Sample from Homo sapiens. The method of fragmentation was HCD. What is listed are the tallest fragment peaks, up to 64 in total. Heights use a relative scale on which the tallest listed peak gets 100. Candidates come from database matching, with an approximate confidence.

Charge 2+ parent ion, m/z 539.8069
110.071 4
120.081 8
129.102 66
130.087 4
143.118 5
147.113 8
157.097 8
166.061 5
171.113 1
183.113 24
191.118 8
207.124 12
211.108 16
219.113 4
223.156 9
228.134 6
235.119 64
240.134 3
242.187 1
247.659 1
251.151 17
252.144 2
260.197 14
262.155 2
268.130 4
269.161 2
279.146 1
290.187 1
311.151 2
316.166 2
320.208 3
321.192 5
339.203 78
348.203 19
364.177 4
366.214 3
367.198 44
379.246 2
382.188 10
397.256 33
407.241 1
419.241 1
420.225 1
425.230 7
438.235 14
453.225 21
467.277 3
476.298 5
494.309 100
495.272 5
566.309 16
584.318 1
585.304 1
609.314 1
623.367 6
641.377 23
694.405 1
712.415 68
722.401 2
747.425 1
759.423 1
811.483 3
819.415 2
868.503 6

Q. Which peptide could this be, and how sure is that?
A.
1) [-17.0265]-QVGVAFPHIK: 0.99

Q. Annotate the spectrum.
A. 110.071 [Imm-H], 120.081 [Imm-F], 129.102 [y1-H2O], 130.087 [y1-NH3], 143.118 [int. VA-CO], 147.113 [y1], 157.097 [int. VG], 171.113 [int. VA], 183.113 [a2], 191.118 [int. AF-CO], 207.124 [int. PH-CO], 211.108 [b2], 219.113 [int. AF], 223.156 [int. HI-CO], 228.134 [int. GVA], 235.119 [int. PH], 240.134 [a3], 242.187 [y2-H2O], 251.151 [int. HI], 260.197 [y2], 268.130 [b3], 316.166 [int. AFP], 321.192 [y5++], 339.203 [a4], 348.203 [int. PHI], 367.198 [b4], 379.246 [y3-H2O], 382.188 [int. FPH], 397.256 [y3], 420.225 [b5-H2O], 438.235 [b5], 453.225 [int. AFPH], 476.298 [y4-H2O], 494.309 [y4], 495.272 [int. FPHI], 585.304 [b6], 641.377 [y5], 712.415 [y6], 811.483 [y7], 819.415 [b8], 868.503 [y8]

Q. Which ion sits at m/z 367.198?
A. Ion: b4. m/z: 367.198. Corresponds to the first 4 residues (QVGV), charge 1+.